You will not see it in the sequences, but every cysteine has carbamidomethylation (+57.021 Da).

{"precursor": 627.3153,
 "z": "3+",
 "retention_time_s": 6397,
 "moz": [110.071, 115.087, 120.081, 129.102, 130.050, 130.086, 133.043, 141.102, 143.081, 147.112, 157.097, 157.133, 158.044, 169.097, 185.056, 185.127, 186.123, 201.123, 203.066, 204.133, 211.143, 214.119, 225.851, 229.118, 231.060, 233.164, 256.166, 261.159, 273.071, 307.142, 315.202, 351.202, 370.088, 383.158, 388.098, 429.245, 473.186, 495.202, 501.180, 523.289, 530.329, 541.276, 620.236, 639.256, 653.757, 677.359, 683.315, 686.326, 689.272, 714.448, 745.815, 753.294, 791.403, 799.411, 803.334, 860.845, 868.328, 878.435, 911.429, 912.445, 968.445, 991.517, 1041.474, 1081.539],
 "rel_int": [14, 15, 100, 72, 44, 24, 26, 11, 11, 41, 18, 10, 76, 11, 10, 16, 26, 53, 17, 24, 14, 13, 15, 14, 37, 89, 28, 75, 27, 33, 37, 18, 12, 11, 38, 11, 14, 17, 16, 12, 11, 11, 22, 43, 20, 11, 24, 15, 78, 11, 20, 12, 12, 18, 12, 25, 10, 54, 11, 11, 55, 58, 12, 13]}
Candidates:
#1 GVVACAAGLIGDLCTAFGK 0.99
Modified residues: only the fixed ones
Explained intensity: 31%
Cleavages seen: 11 of 18
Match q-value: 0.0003
Source protein: Importin subunit beta-1 (KPNB1, Q14974)
Precursor neutral mass: 1878.924 Da
Specificity: one end was not made by the enzyme
Fragment assignments: immonium F (120.081), a2 (129.102), y1-NH3 (130.086), immonium C(cam) (133.043), y1 (147.112), b2 (157.097), y2-H2O (186.123), y2 (204.133), b3 (256.166), y3 (351.202), y5 (523.289), y10^2 (541.276), y6 (683.315), b8 (686.326), b9 (799.411), y8 (911.429), y9 (968.445), y10 (1081.539)

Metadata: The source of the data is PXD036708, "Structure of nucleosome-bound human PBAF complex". The sample comes from Homo sapiens. The sample: strain: Expi293F; material: purified recombinant PBAF complex bound to acetylated nucleosome; treatment: DSS cross-linking with ADP-BeF3. Digestion: trypsin. Fragment spectra were generated by HCD and measured on Q Exactive.